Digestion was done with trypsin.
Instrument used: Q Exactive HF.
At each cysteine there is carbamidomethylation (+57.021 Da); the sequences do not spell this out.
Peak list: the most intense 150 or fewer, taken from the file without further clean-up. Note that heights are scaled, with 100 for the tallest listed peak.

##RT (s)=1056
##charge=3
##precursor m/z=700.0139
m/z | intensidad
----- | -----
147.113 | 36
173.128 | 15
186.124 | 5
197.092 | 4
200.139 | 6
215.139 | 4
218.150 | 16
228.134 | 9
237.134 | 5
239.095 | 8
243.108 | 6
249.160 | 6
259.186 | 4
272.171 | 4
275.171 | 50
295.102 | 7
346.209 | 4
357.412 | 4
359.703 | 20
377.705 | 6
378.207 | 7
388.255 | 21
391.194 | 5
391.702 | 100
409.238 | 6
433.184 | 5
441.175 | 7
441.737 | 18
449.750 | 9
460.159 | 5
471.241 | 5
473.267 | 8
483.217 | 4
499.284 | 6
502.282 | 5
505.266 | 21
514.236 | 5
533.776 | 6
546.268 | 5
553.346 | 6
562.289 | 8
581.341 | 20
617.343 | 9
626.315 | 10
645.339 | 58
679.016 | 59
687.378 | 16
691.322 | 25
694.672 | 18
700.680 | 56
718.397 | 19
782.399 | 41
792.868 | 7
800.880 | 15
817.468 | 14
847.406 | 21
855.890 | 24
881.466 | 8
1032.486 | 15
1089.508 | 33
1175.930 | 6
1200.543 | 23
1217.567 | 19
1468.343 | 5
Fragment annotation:
y(1): 147.113
y(2): 218.150
y(3): 275.171
y(4): 388.255
y(7): 687.378
y(8): 847.406
y(10): 1032.486
y(11): 1089.508
y(12): 1217.567
b(3): 433.184
b(4): 546.268
b(5): 645.339
b(6): 782.399
b(6)^2: 391.702
b(7): 881.466
b(8)^2: 505.266
b(9)^2: 533.776
b(10)^2: 562.289
b(11)^2: 626.315
b(15)^2: 855.890
y(2)-H2O: 200.139
y(5)-NH3: 499.284
y(12)-NH3: 1200.543
b(5)-CH4SO: 581.341
b(6)-CH4SO: 718.397
b(7)-CH4SO: 817.468
a(5): 617.343
int(VQ): 228.134
int(VH): 237.134
int(NQ): 243.108
int(QCGN): 460.159
First choice: M[Oxidation]REIVHVQGGQCGNQIGAK
Chance of being right: 99%
Mods: oxidation on M1
Formula: C85H144N30O28S2
Calculated monoisotopic mass: 2097.0208 Da
Error: -0.4 ppm
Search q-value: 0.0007
Neutral mass: 2097.020 Da
Residues the ladder does not order: M1-E3, G13-Q15